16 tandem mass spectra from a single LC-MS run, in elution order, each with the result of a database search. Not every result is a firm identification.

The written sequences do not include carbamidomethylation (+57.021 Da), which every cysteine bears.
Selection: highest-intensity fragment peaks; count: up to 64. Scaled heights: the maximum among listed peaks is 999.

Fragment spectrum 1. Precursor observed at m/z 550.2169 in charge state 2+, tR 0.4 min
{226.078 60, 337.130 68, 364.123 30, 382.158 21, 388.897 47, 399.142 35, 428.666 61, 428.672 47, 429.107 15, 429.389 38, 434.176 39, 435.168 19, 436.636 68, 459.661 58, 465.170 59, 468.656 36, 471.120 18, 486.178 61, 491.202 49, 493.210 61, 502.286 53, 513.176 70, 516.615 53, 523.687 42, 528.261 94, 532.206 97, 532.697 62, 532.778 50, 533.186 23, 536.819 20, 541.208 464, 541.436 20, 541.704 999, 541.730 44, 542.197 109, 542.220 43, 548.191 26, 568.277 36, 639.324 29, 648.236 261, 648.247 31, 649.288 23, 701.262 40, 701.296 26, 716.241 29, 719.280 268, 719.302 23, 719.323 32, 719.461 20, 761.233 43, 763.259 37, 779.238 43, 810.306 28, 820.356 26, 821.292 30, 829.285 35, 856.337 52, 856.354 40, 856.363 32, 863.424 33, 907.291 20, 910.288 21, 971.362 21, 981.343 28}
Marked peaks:
- 648.236: y4
- 719.280: y5
- 856.337: y6
- 428.672: y6++
- 971.362: y7
- 486.178: y7++
- 701.262: y5-H2O
- 226.078: b2-H2O
- 364.123: b3-NH3
- 434.176: b4-H2O
- 435.168: b4-NH3
- 779.238: b6-NH3
- 907.291: b7-H2O
- 541.208: prec-H2O++
- 541.704: prec-NH3++
What it could be:
* QDHATY[Phospho]ER: 0.95
Share of listed intensity explained: 54%
Order not fixed by the main ion series: T5-R8

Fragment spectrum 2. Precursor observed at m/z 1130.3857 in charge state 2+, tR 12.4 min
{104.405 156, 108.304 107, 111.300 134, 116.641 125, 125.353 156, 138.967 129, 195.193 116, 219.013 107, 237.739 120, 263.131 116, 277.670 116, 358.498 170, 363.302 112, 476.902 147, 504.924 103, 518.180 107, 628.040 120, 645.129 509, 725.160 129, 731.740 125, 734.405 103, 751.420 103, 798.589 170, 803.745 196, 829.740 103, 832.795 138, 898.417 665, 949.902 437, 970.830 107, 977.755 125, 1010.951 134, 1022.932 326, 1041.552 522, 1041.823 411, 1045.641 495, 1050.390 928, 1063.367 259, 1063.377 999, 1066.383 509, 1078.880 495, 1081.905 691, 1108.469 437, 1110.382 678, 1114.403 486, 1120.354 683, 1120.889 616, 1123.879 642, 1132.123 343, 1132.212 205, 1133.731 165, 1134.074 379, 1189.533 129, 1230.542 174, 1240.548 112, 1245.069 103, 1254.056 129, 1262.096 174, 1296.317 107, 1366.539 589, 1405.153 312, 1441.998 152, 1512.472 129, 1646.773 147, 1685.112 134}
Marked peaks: nothing assigned
What it could be: unassigned

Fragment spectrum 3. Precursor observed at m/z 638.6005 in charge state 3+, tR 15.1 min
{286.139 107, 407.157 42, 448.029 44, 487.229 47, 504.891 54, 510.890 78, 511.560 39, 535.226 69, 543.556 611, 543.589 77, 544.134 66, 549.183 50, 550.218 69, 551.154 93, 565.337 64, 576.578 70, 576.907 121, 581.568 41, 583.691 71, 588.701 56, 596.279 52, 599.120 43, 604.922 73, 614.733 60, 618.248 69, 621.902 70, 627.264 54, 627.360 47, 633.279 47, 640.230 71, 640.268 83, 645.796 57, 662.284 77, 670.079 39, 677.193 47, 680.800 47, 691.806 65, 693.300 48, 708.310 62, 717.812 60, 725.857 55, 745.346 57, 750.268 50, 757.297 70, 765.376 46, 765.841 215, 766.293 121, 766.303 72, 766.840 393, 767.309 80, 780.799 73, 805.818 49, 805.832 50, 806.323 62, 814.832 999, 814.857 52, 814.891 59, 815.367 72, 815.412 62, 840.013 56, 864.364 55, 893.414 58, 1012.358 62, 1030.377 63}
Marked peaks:
- 766.303: y14++
- 814.832: y15++
- 543.556: y15+++
- 864.364: y16++
- 576.578: y16+++
- 286.139: b3
- 757.297: y14-H2O++
- 765.841: y15-H3PO4++
- 805.818: y15-H2O++
- 806.323: y15-NH3++
- 815.367: y16-H3PO4++
- 614.733: b13-H2O++
What it could be:
* GEVPGGSAHY[Phospho]GGPS[Phospho]PEKK: 0.50
* GEVPGGS[Phospho]AHY[Phospho]GGPSPEKK: 0.10
* other: 0.40

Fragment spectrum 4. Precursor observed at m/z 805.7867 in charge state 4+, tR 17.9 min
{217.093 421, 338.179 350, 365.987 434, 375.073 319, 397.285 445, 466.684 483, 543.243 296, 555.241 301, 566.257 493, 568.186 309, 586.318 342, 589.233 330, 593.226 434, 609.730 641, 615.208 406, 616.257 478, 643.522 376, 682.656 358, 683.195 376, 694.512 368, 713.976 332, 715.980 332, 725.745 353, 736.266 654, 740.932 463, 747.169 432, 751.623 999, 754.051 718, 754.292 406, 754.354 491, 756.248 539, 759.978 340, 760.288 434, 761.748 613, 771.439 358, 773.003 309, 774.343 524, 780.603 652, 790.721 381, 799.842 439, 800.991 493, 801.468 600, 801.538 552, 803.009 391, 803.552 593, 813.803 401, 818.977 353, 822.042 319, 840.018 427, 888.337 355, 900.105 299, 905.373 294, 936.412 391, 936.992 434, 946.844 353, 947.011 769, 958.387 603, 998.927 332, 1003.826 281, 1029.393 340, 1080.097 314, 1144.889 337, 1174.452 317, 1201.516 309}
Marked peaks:
- 466.684: y7++
- 609.730: y10++
- 1029.393: y17++
- 761.748: b13++
- 1144.889: b20++
- 736.266: b7-H3PO4
- 801.538: prec-NH3++++
What it could be:
* HNQGDS[Phospho]DDDVEETHPMDGNDSDY[Phospho]DPKK: 0.55
* other: 0.45

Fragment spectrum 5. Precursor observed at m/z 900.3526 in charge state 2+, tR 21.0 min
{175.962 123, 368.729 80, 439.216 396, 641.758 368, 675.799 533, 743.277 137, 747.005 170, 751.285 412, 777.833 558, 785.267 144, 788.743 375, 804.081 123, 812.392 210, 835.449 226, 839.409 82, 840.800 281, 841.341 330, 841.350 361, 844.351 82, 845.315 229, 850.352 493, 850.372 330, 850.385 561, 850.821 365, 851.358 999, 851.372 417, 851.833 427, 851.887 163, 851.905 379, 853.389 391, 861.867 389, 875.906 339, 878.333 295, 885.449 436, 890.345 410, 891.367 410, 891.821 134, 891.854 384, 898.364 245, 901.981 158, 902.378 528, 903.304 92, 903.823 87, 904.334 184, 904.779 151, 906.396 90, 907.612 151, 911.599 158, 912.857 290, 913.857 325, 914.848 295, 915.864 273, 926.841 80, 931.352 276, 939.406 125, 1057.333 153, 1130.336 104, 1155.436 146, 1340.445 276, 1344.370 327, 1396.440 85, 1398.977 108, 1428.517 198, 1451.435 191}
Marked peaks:
- 439.216: y3
- 845.315: y5
- 1340.445: y10
- 841.341: b7
- 898.364: b8
- 1155.436: y9-H2O
- 851.358: prec-H3PO4++
What it could be:
* TTRTS[Phospho]DVGGYY[Phospho]YEK: 0.35
* TTRTS[Phospho]DVGGY[Phospho]YYEK: 0.25
* T[Phospho]TRTSDVGGYY[Phospho]YEK: 0.10
* TTRT[Phospho]SDVGGYY[Phospho]YEK: 0.05
* other: 0.25

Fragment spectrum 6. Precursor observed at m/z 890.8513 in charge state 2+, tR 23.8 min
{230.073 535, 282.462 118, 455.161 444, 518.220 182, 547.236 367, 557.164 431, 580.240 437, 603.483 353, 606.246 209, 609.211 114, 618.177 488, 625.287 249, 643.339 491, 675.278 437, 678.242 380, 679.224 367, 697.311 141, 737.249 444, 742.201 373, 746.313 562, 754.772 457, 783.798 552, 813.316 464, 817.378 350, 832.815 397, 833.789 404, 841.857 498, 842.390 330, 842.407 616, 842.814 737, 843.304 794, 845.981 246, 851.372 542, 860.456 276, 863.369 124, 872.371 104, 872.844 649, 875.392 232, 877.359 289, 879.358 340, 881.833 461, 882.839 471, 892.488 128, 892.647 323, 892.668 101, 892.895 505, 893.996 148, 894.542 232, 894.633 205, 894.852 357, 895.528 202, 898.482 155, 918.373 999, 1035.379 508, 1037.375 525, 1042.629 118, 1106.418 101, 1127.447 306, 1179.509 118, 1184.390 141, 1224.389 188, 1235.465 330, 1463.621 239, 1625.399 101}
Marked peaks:
- 675.278: y5
- 746.313: y6
- 1035.379: b7
- 1106.418: b8
- 1235.465: b9
- 841.857: prec-H3PO4++
- 881.833: prec-H2O++
What it could be:
* RYY[Phospho]DEVEAEGY[Phospho]VK: 0.50
* RY[Phospho]YDEVEAEGY[Phospho]VK: 0.40

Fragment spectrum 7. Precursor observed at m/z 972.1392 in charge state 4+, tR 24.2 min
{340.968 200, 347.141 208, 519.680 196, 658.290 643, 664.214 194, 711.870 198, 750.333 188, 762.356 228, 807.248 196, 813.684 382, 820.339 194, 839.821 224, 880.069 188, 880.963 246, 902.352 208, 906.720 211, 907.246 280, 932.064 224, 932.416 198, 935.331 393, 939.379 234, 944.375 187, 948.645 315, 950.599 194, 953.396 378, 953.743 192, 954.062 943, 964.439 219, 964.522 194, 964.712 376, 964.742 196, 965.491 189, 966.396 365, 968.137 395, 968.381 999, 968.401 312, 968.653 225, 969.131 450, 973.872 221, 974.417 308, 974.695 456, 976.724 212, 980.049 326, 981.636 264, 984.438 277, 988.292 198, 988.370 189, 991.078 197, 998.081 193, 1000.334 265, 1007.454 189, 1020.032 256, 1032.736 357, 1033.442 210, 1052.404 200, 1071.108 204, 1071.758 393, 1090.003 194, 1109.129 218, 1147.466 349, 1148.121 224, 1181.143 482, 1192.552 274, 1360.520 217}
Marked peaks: nothing assigned
What it could be: unidentified

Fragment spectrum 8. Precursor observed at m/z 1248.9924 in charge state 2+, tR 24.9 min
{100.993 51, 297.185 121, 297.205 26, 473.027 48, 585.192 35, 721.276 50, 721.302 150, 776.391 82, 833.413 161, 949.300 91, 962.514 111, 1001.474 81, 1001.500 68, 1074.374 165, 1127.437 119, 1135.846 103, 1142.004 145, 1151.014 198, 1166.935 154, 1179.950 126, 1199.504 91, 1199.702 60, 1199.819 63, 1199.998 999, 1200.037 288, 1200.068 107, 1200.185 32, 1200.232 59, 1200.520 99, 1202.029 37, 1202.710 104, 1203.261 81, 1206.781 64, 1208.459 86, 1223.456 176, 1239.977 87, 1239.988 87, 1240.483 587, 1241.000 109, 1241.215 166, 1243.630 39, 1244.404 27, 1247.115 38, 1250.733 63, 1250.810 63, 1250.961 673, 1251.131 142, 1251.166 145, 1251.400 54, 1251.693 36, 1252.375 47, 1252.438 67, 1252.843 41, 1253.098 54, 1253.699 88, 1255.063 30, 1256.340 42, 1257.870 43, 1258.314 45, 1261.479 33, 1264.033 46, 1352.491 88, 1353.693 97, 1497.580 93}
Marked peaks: nothing assigned
What it could be: no reliable match

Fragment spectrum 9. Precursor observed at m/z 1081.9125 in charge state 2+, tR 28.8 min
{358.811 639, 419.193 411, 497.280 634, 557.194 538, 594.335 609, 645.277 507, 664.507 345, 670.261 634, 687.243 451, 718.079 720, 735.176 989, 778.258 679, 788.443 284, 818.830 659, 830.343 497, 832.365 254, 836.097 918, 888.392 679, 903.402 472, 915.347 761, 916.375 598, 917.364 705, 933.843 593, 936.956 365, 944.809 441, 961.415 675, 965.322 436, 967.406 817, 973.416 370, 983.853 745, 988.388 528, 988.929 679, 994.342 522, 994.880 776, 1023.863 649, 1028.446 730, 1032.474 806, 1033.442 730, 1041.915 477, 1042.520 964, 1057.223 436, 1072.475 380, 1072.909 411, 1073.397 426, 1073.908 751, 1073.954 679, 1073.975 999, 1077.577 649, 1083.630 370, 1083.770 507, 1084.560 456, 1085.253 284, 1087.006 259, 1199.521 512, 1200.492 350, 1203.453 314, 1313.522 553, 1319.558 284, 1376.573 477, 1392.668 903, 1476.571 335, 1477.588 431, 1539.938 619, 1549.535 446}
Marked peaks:
- 1313.522: y10
- 1476.571: y11
- 687.243: b6
- 965.322: b8
- 1072.909: prec-H2O++
- 1073.397: prec-NH3++
- 1073.908: prec-NH3++ 13C
What it could be:
* STPY[Phospho]SAYDPETY[Phospho]TGHWK: 0.40
* S[Phospho]TPYSAYDPETY[Phospho]TGHWK: 0.10
* other: 0.50

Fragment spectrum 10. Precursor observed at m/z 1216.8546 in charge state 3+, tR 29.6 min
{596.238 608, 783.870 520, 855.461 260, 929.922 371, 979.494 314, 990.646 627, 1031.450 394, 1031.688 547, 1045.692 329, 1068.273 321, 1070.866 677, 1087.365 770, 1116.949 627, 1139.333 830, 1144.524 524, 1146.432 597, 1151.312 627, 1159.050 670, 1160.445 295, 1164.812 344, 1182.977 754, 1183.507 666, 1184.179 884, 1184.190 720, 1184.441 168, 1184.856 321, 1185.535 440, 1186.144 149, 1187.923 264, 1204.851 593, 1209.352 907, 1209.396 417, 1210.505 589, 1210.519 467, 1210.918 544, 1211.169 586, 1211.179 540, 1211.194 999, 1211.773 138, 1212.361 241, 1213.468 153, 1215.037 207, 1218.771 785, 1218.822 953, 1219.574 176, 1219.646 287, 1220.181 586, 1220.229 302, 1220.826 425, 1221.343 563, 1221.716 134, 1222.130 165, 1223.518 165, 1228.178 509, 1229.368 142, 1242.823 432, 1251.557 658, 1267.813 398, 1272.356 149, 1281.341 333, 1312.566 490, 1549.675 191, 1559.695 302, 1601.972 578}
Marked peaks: nothing assigned
What it could be: not identified

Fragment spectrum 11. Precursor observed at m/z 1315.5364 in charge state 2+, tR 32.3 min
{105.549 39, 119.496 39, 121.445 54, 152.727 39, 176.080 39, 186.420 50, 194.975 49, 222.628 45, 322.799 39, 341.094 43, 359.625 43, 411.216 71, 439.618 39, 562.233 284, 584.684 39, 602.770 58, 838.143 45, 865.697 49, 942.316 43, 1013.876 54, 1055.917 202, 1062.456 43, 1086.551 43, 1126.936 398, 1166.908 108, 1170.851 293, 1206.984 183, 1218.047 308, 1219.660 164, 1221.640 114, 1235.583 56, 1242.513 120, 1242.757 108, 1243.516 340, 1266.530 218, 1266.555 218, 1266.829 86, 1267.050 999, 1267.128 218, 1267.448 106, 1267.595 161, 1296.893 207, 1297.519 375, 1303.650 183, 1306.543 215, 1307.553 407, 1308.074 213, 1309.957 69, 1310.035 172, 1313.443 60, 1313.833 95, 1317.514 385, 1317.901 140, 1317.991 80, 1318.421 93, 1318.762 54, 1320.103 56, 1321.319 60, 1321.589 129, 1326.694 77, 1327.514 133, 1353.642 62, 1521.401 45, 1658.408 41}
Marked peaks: nothing assigned
What it could be: no peptide assigned

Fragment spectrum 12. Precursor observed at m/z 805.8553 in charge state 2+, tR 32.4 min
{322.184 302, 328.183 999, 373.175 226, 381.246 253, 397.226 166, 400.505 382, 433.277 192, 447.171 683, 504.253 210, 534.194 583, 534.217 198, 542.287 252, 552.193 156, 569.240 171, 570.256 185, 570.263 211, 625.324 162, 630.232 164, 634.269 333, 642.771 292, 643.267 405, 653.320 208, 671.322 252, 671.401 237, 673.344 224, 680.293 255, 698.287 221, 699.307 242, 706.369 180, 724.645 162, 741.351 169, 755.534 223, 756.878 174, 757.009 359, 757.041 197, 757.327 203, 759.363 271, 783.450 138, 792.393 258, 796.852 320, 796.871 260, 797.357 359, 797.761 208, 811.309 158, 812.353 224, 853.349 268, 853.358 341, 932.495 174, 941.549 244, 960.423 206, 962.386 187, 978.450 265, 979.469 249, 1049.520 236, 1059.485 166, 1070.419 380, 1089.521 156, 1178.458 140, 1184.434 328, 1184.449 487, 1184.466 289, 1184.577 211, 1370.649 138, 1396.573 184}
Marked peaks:
- 447.171: y3
- 534.194: y4
- 853.349: y7
- 1184.449: y10
- 328.183: b3
- 542.287: b5
- 671.322: b6
- 978.450: b9
- 653.320: b6-H2O
- 797.357: b8-H2O
- 960.423: b9-H2O
- 1059.485: b10-H2O
- 756.878: prec-H3PO4++
- 796.852: prec-H2O++
What it could be:
* VDLVDESGYVSGY[Phospho]K: 0.98
Share of listed intensity explained: 31%
Order not fixed by the main ion series: V1-L3, G8-Y9, G12-K14

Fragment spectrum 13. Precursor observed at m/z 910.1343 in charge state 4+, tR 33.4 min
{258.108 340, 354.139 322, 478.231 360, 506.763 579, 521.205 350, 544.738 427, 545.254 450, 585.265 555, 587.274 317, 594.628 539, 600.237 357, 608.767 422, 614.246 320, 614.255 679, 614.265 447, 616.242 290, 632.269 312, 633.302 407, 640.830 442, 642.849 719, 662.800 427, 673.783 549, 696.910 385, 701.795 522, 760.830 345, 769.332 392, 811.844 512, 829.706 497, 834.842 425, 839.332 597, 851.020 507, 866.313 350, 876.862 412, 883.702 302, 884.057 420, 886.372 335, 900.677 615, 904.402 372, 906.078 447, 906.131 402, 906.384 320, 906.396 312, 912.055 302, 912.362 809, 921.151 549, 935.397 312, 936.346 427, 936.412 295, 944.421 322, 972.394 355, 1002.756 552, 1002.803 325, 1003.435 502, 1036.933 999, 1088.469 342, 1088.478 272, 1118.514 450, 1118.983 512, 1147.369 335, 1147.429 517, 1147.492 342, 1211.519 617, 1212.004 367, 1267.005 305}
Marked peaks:
- 906.384: y17++
- 1036.933: y20++
- 1211.519: y23++
- 883.702: y25+++
- 1002.756: y28+++
- 632.269: b7
- 1088.469: b11
- 1267.005: y24-NH3++
- 614.255: b7-H2O
What it could be:
* QGSGSSQPMEVQEGYGFGSGDDPY[Phospho]SSAEPHVSGVK: 0.60
* other: 0.40

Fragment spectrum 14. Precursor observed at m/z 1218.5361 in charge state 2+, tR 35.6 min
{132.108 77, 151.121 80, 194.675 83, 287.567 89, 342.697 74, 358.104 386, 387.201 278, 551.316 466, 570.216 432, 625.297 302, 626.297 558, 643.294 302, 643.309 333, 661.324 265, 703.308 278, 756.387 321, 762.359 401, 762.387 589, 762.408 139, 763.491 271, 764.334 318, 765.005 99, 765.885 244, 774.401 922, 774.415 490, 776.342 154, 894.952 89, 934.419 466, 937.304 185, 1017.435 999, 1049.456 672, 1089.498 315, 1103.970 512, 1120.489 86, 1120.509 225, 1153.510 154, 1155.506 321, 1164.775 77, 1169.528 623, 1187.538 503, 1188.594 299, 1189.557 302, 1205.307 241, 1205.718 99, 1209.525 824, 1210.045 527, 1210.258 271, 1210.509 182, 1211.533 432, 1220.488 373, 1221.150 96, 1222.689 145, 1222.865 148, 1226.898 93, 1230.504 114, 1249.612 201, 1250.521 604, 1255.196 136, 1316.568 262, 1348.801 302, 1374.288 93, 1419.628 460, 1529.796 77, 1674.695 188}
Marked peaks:
- 762.387: y7
- 934.419: y9
- 1049.456: y10
- 1120.489: y11
- 1419.628: y14
- 1103.970: y21++
- 661.324: b8
- 774.401: b9
- 1017.435: b10
- 1187.538: b12
- 1316.568: b13
- 1674.695: b17
- 643.309: b8-H2O
- 756.387: b9-H2O
- 1169.528: prec-H3PO4++
- 1209.525: prec-H2O++
What it could be:
* GATGATTTIY[Phospho]AVEADGDPNAGFEK: 0.90
Share of listed intensity explained: 41%
Order not fixed by the main ion series: G1-T3, G4-T8, A11-V12, G16-D17, P18-K24

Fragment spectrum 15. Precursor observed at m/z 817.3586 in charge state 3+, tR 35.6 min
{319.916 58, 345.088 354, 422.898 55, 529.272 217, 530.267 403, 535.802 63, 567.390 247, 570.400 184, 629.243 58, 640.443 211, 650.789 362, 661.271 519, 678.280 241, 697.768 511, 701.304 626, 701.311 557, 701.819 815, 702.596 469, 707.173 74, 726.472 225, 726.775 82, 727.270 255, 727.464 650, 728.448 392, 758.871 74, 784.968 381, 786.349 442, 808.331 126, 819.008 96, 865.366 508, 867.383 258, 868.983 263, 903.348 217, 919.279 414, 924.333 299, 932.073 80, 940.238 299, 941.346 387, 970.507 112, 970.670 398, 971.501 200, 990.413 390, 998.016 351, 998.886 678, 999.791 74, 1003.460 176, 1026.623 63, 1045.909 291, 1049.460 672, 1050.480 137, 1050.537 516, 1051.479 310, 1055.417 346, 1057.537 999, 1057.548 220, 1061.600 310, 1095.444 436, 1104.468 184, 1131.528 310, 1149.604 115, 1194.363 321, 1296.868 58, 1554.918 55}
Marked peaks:
- 640.443: y6
- 970.507: y8
- 1057.537: y9
- 529.272: y9++
- 650.789: y10++
- 701.311: y11++
- 1049.460: b10
- 941.346: b16++
- 701.304: b6-H2O
- 1045.909: b18-NH3++
- 1095.444: b19-NH3++
- 701.819: y11++ 13C
What it could be:
* KLDDSCSGSVTY[Phospho]SY[Phospho]SALIVPK: 0.90
Share of listed intensity explained: 30%
Order not fixed by the main ion series: K1-V10, Y14-S15, L17-K21

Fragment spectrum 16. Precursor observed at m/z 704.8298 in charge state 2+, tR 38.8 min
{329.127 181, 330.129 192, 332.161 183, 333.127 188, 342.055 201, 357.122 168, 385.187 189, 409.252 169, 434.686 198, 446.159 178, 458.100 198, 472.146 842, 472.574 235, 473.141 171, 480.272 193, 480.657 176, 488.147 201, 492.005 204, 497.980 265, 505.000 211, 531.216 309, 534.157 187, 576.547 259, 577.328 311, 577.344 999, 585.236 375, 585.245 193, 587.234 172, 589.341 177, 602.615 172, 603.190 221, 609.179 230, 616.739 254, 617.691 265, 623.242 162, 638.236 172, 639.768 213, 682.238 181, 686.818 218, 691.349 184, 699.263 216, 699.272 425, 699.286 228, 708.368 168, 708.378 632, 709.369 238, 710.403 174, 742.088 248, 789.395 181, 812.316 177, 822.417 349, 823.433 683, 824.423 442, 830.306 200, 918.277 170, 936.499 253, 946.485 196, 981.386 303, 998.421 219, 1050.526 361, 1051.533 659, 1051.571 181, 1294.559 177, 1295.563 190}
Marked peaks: nothing assigned
What it could be: no confident match

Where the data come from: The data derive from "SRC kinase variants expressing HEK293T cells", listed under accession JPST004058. Species sampled: Homo sapiens. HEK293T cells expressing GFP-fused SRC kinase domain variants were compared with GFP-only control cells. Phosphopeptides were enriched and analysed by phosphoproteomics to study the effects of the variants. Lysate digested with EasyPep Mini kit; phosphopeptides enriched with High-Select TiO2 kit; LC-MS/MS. Sample conditions: strain: HEK293T; material: cell lysate; extract: TiO2 phosphopeptide enrichment. The sample was digested using trypsin.